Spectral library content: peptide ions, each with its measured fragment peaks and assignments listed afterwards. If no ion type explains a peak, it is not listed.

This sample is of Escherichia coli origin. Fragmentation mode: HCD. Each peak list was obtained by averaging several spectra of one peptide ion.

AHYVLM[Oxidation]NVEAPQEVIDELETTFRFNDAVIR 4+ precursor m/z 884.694
258.111	5	internal QE
262.087	4	internal M[Oxidation]N
355.164	35	internal PQE
366.183	13	b6^2+
372.169	18	b3
418.229	5	internal RFN
423.203	14	b7^2+
454.233	15	internal PQEV
458.311	42	y4
471.238	19	b4
472.740	14	b8^2+
537.260	6	b9^2+
584.322	25	b5
670.364	12	y11^2+
682.346	5	internal PQEVID
731.359	26	b6
734.884	10	y12^2+
791.428	15	y13^2+
798.081	40	y20^3+
817.411	7	a7
845.402	40	b7
847.420	10	b15-NH3^2+
880.466	6	b8-CH4SO
944.471	24	b8
970.007	71	y16^2+
1009.516	8	b9-CH4SO
1019.540	47	y17^2+
1073.515	32	b9
1075.056	8	y18-H2O^2+
1075.541	15	y18-NH3^2+
1080.554	13	b10-CH4SO
1081.559	15	b10-CH4SO isotope
1084.063	56	y18^2+
1116.565	10	a10
1139.585	16	y19-NH3^2+
1144.554	54	b10
1148.097	18	y19^2+
1188.113	8	y20-NH3^2+
1196.626	100	y20^2+
1232.143	25	y21^2+
1287.653	9	y22-H2O^2+
1296.662	32	y22^2+
ID confidence: high

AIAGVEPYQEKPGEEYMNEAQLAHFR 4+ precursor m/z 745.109
216.098	12	internal NE-CO
227.102	12	internal EP
228.134	92	internal AGV
229.118	27	internal VE
233.128	46	internal PY-CO
244.092	18	internal NE
256.166	25	b3
258.108	26	internal QE
261.123	32	internal PY
284.124	13	internal PGE
286.139	19	internal GVE
292.129	22	internal YQ
322.187	51	y2
357.177	46	internal AGVE
368.193	12	internal QEK-H2O
384.261	18	a5
386.208	12	internal QEK
389.182	54	internal PYQ
412.258	10	b5
413.166	21	internal PGEE
421.172	8	internal YQE
421.735	13	y7^2+
459.247	63	y3
530.285	90	y4
543.275	16	y9^2+
576.229	12	internal PGEEY
608.798	11	y10^2+
643.368	84	y5
771.427	81	y6
813.048	46	y20^3+
813.381	76	y20^3+ isotope
842.466	100	y7
887.899	13	y15-NH3^2+
896.410	71	y15^2+
960.456	32	y16^2+
971.506	48	y8
1024.974	13	y17^2+
1025.477	23	y17^2+ isotope
1080.500	25	y18-NH3^2+
1085.548	87	y9
1170.535	24	y19^2+
1210.560	17	y20-NH3^2+
1216.586	43	y10
1219.071	86	y20^2+
1379.649	15	y11
1791.814	69	y15
ID confidence: high

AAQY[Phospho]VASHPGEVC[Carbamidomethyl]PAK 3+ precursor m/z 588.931
136.076	13	immonium Y
143.081	30	b2
147.113	21	y1
218.149	7	y2
271.140	30	b3
278.124	6	internal ASH-H2O
296.134	12	internal ASH
315.203	26	y3
395.203	5	internal VASH
429.212	9	y8^2+
475.232	7	y4
574.300	3	y5
576.776	12	y11^2+
626.309	12	y12^2+
760.364	11	y7
857.418	100	y8
994.476	8	y9
1081.507	6	y10
1152.542	9	y11
ID confidence: high